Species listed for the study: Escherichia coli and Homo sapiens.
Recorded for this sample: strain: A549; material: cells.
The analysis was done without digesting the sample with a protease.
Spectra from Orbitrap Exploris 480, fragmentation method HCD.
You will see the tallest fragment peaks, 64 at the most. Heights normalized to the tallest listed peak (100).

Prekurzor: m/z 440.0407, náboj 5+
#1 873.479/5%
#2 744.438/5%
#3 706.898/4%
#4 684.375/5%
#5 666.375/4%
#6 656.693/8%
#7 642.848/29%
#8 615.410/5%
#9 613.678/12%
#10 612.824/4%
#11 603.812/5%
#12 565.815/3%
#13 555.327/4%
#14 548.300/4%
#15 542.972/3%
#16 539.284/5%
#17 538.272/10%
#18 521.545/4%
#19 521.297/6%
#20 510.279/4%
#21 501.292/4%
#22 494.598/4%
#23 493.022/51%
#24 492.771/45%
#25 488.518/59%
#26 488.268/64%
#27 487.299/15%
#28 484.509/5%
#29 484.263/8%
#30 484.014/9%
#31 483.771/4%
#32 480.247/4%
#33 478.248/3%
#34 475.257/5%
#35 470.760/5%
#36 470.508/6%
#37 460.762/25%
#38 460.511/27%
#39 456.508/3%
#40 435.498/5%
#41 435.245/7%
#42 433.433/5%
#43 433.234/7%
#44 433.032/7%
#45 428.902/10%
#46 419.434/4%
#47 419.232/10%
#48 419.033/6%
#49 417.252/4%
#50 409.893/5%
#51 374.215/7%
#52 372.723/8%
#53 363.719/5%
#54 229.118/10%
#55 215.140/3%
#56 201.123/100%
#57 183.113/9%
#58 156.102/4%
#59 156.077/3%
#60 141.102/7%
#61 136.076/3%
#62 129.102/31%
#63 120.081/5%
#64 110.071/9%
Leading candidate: DLEGNRVKGPEKEEKLRQA (0.99)
Modified residues: none | Formula: C92H158N30O32 | Monoisotopic mass: 2195.1658 Da | Matched intensity: 31% | Bonds covered: 11 of 18 | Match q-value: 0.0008 | From protein: Nicotinamide N-methyltransferase (NNMT, P40261) | Protein positions: 116-134 | Residues the ladder does not order: D1-L2, G4-V7, E14-K15, R17-A19
Fragment annotation:
#1 873.479/5% (y7)
#2 744.438/5% (y6)
#3 706.898/4% (y12^2)
#4 684.375/5% (?)
#5 666.375/4% (?)
#6 656.693/8% (y17^3)
#7 642.848/29% (y11^2)
#8 615.410/5% (?)
#9 613.678/12% (y16^3)
#10 612.824/4% (?)
#11 603.812/5% (?)
#12 565.815/3% (y9^2)
#13 555.327/4% (?)
#14 548.300/4% (?)
#15 542.972/3% (?)
#16 539.284/5% (?)
#17 538.272/10% (?)
#18 521.545/4% (?)
#19 521.297/6% (?)
#20 510.279/4% (?)
#21 501.292/4% (y8^2)
#22 494.598/4% (?)
#23 493.022/51% (?)
#24 492.771/45% (?)
#25 488.518/59% (?)
#26 488.268/64% (?)
#27 487.299/15% (y4)
#28 484.509/5% (?)
#29 484.263/8% (?)
#30 484.014/9% (?)
#31 483.771/4% (?)
#32 480.247/4% (?)
#33 478.248/3% (?)
#34 475.257/5% (?)
#35 470.760/5% (?)
#36 470.508/6% (?)
#37 460.762/25% (?)
#38 460.511/27% (?)
#39 456.508/3% (?)
#40 435.498/5% (?)
#41 435.245/7% (?)
#42 433.433/5% (?)
#43 433.234/7% (?)
#44 433.032/7% (?)
#45 428.902/10% (y11^3)
#46 419.434/4% (?)
#47 419.232/10% (?)
#48 419.033/6% (?)
#49 417.252/4% (?)
#50 409.893/5% (y10^3)
#51 374.215/7% (y3)
#52 372.723/8% (y6^2)
#53 363.719/5% (y6-H2O^2)
#54 229.118/10% (b2)
#55 215.140/3% (?)
#56 201.123/100% (a2)
#57 183.113/9% (?)
#58 156.102/4% (?)
#59 156.077/3% (?)
#60 141.102/7% (?)
#61 136.076/3% (?)
#62 129.102/31% (?)
#63 120.081/5% (?)
#64 110.071/9% (?)